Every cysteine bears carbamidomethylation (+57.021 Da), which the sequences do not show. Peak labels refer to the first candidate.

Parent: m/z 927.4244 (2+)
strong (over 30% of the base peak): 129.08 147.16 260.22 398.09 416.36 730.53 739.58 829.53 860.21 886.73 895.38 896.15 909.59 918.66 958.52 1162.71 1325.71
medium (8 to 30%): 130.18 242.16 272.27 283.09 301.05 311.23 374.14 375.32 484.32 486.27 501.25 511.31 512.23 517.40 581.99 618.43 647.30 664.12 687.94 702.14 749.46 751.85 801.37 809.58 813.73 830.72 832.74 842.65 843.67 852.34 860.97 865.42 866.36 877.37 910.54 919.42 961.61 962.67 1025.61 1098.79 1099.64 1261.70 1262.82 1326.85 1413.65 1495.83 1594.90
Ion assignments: y1 +K (147.16), y2 +I (260.22), y5 +TGV (517.40), y6 +T (618.43), y7 +M (749.46), y9 +EM[Oxidation] (1025.61), y10 +H (1162.71), y10 2+ (581.99), y11 +Y (1325.71), b3 +EGN (301.05), b7 (829.53), b8 +E (958.52), b13 (1495.83), b14 +V (1594.90), y1-H2O (129.08), y2-H2O (242.16), b3-H2O (283.09), b4-H2O (398.09), b5-H2O (511.31), a5 (501.25), a7 (801.37), y4 or b4 (416.36), p-H2O 2+ (918.66), y11 isotope (1326.85)
Top candidate: EGNDLYHEM[Oxidation]MTTGVIK
Conf.: 0.80
Could also be: EGNDLYHEMM[Oxidation]TTGVIK (prob. 0.15)
Protein match: ATP synthase subunit beta (ATPB, A0A125YYY5)
Protein positions: 263-278
Precursor neutral mass: 1852.834 Da

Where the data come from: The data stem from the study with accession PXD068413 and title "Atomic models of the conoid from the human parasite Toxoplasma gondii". The sample was sourced from Toxoplasma gondii. Protein cleavage by trypsin. Recorded on Orbitrap Eclipse. Fragment tolerance: 0.5 m/z.